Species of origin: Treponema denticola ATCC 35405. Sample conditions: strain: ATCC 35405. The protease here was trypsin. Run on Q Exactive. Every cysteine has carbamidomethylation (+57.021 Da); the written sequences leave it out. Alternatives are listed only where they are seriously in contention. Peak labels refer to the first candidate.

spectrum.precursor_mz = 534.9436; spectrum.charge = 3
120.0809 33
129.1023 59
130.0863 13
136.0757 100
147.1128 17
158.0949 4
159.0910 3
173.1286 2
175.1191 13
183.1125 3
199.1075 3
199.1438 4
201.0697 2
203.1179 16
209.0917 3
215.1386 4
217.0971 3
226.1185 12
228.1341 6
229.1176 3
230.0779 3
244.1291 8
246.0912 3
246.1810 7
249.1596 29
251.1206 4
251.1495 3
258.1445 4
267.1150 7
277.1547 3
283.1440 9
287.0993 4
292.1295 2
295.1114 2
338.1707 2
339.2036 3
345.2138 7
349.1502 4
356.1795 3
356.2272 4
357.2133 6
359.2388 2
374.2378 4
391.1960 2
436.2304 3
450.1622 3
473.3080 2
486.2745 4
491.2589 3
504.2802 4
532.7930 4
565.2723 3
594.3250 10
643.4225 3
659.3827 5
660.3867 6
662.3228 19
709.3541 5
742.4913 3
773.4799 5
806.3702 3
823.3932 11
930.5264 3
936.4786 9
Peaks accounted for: 120.0809 (imm F), 129.1023 (y1-H2O+), 130.0863 (y1-NH3+), 136.0757 (imm Y), 147.1128 (y1+), 228.1341 (internal LN), 230.0779 (internal ND), 244.1291 (internal DK), 246.1810 (y2+), 249.1596 (a2+), 277.1547 (b2+), 287.0993 (internal NDG), 292.1295 (internal YQ), 349.1502 (internal GYQ), 356.2272 (y3-H2O+), 357.2133 (y3-NH3+), 374.2378 (y3+), 391.1960 (internal FDK), 450.1622 (internal NDGY), 504.2802 (internal FDKL), 532.7930 (y9++), 594.3250 (y5+), 709.3541 (y6+), 806.3702 (y7-NH3+), 823.3932 (y7+), 936.4786 (y8+)
Candidate peptides:
#1 LYFDKLNDGYQVK (0.99)
Mass error: +0.0 ppm; Intensity explained: 66%; Bonds covered: 9 of 12; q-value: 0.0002; Protein match: protein-glutamate O-methyltransferase (cheR, Q73PZ7); Protein positions: 172-184; Protein's organism: Treponema denticola; Measured neutral mass: 1601.809 Da; Order taken from the database: L1-Y2, F3-D4, G9-Y10